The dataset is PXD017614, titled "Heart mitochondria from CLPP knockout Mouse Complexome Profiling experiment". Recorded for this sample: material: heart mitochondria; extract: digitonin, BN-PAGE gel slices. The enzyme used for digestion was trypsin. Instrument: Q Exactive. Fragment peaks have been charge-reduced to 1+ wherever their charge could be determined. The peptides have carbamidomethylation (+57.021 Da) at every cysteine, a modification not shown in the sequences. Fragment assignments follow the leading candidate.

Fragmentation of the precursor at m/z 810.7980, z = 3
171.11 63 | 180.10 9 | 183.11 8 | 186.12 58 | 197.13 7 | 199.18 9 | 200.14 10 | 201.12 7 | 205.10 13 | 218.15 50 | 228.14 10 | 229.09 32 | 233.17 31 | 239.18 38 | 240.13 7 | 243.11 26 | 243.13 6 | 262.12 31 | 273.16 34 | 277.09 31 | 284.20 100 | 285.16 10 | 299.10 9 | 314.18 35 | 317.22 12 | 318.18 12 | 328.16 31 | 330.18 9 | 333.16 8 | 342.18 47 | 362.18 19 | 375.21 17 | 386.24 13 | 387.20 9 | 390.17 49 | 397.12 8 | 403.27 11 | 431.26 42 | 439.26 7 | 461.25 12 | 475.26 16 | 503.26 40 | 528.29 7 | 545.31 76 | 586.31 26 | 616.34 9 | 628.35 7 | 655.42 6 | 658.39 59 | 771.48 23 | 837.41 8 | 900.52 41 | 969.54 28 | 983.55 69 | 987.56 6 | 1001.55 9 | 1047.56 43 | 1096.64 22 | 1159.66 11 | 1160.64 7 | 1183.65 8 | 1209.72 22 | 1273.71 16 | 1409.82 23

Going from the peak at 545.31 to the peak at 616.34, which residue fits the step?
The separation is 71.03, consistent with alanine (A) at residue mass 71.04.

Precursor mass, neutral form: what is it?
In daltons, 2429.372, from (m/z − 1.00728) × 3.

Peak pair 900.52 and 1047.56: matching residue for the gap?
The two peaks differ by 147.04; this matches methionine (M) with oxidation, residue mass 147.04.

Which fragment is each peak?
218.15: y2
317.22: y3
273.16: y5++
658.39: y6
771.48: y7
386.24: y7++
900.52: y8
1047.56: y9
1160.64: y10
1273.71: y11
171.11: b2
284.20: b3
431.26: b4
545.31: b6
616.34: b7
200.14: y2-H2O
201.12: y2-NH3
528.29: y5-NH3
983.55: y9-CH4SO
1096.64: y10-CH4SO
1209.72: y11-CH4SO
628.35: y11-H2O++
403.27: a4
186.12: int GK
205.10: int FG
228.14: int IN
229.09: int NN
243.11: int GGAG
243.13: int EL
262.12: int FGG
277.09: int M[+15.9949]E
285.16: int NVA
318.18: int GLF
328.16: int NNV
333.16: int FGGA
342.18: int INN
375.21: int GLFG
390.17: int IM[+15.9949]E
503.26: int LIM[+15.9949]E

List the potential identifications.
IGLFGGAGVGKTVLIM[+15.9949]ELINNVAK 99%

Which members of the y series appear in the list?
y2, y3, y5, y6, y7, y8, y9, y10 and y11.